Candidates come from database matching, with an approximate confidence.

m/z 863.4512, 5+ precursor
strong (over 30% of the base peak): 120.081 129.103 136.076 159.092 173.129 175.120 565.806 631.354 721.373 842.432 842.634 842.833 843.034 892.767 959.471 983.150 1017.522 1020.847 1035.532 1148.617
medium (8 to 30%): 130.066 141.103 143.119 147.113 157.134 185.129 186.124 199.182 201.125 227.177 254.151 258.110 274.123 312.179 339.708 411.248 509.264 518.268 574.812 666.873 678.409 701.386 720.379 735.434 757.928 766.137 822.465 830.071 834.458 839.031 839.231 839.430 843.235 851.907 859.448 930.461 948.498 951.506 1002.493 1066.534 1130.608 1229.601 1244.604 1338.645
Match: [Carbamidomethyl]-KYSVWIGGSILASLSTFQQMWISRQEYDESGPSIVHR (very low)
Neutral mass: 4312.220 Da
Peak assignments: 120.081 -> immonium F; 136.076 -> immonium Y; 159.092 -> immonium W; 175.120 -> y1; 186.124 -> b1; 312.179 -> y2; 411.248 -> y3; 509.264 -> b9-H2O(2+); 518.268 -> b9(2+); 565.806 -> b10-H2O(2+); 574.812 -> b10(2+); 631.354 -> b11(2+); 666.873 -> b12(2+); 701.386 -> b13-H2O(2+); 721.373 -> b5; 757.928 -> b14-H2O(2+); 834.458 -> b6; 948.498 -> b8; 1017.522 -> b9-H2O; 1035.532 -> b9; 1130.608 -> b10-H2O; 1148.617 -> b10; 1338.645 -> y22-H2O(2+)

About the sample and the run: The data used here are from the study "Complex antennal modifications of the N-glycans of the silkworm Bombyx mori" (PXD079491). Species of origin: Bombyx mori. Sample conditions: extract: HILIC glycopeptide enrichment, trypsin in-solution digest. Protein cleavage by trypsin. Spectra were acquired by HCD fragmentation; the instrument was Q Exactive HF.